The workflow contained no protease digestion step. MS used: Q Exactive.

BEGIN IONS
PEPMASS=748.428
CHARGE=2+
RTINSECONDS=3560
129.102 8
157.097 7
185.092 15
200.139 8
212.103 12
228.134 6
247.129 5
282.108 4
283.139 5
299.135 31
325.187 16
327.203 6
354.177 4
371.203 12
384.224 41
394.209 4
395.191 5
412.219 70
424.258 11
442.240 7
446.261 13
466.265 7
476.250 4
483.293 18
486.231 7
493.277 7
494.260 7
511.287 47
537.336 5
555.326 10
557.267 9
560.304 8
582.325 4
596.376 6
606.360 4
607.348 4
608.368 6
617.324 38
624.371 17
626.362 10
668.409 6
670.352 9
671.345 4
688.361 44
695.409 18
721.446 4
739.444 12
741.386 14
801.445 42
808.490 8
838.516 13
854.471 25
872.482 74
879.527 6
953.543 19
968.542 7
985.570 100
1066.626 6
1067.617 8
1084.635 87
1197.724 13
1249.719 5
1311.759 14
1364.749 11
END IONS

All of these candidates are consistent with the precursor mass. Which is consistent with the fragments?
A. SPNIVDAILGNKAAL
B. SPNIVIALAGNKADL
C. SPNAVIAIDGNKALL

It is B, SPNIVIALAGNKADL.

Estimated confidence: 99%
Labelled peaks:
985.570: y10+
1084.635: y11+
872.482: y9+
412.219: b4+
511.287: b5+
688.361: y7+
801.445: y8+
384.224: a4+
617.324: y6+
299.135: b3+
854.471: y9-H2O+
483.293: a5+
695.409: b7+
624.371: b6+
325.187: int PNI
185.092: b2+
1311.759: y13+
1197.724: y12+
446.261: y4+
371.203: int AGNK
212.103: int PN
1364.749: b14+
424.258: int PNIV
670.352: y7-H2O+
808.490: b8+
560.304: y5+
1067.617: y11-NH3+
200.139: int KA
493.277: b5-H2O+
157.097: a2+
968.542: y10-NH3+
494.260: b5-NH3+
879.527: b9+
596.376: a6+
228.134: int NI
1066.626: y11-H2O+
327.203: int NIV
1249.719: b13+
537.336: int PNIVI
247.129: y2+
395.191: b4-NH3+
394.209: b4-H2O+
606.360: b6-H2O+
282.108: b3-NH3+
607.348: b6-NH3+